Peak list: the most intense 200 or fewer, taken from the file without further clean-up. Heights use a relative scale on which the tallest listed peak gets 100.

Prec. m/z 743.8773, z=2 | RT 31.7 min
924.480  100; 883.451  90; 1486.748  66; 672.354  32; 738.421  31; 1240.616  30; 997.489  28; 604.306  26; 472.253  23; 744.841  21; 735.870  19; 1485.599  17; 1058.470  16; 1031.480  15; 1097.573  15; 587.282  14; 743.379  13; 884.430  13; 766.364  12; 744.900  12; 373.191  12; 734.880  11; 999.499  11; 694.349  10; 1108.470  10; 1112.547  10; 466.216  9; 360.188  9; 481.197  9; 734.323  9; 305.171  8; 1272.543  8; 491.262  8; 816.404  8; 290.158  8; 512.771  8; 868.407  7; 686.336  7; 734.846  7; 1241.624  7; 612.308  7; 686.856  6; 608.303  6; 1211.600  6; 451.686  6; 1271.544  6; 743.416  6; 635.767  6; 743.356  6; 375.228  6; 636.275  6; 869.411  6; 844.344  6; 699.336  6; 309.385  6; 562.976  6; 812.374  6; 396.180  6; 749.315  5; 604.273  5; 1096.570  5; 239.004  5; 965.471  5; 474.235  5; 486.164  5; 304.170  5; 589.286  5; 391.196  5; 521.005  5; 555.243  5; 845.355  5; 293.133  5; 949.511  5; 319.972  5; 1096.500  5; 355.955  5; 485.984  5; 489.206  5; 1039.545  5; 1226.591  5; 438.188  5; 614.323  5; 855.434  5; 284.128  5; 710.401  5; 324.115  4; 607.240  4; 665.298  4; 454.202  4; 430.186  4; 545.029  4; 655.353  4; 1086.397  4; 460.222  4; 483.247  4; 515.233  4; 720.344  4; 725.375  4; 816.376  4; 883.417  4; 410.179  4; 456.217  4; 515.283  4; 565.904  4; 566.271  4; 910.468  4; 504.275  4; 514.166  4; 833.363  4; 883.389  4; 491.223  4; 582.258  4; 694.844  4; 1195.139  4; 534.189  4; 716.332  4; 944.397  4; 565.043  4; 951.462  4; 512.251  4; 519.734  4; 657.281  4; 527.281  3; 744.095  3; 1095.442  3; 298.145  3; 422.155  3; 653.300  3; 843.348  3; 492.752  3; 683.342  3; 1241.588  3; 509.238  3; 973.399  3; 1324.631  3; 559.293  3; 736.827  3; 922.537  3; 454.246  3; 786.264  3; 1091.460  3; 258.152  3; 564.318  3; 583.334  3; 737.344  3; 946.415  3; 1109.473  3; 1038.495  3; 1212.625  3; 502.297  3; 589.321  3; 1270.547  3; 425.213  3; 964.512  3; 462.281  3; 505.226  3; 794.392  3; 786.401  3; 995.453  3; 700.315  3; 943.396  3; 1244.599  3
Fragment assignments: 304.170 [b3]; 373.191 [b4-H2O]; 375.228 [y3]; 391.196 [b4]; 425.213 [internal VNPN]; 472.253 [b5-H2O]; 504.275 [y4]; 509.238 [internal PNPAE]; 587.282 [b6-NH3]; 604.306 [b6]; 608.303 [internal PNPAEV]; 612.308 [y12-NH3(2+)]; 672.354 [y6]; 683.342 [b7-H2O]; 694.349 [y13(2+)]; 734.880 [precursor-H2O(2+)]; 786.401 [y7]; 883.451 [y8]; 965.471 [b10-H2O]; 997.489 [y9]; 1096.570 [y10]; 1112.547 [b11]; 1211.600 [b12]; 1240.616 [y12]; 1241.624 [y12 isotope]; 1486.748 [precursor]
ID: VFGSVNPNPAEVEK - very high, 99%
Modified residues: none
Error: -4.2 ppm
Explained intensity: 33%
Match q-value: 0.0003
Order not fixed by the main ion series: P9-A10, E13-K14

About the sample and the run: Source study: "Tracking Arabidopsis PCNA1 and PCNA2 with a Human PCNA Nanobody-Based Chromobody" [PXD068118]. This sample is of Arabidopsis thaliana origin. Recorded for this sample: material: flower buds; genotype: pPCNA1-PCNA1-TagRFP expressing; treatment: pull-down with RFP-Trap; extract: formaldehyde cross-linked RFP-Trap immunoprecipitate. Digestion of the proteins employed trypsin. The instrument was timsTOF Pro 2.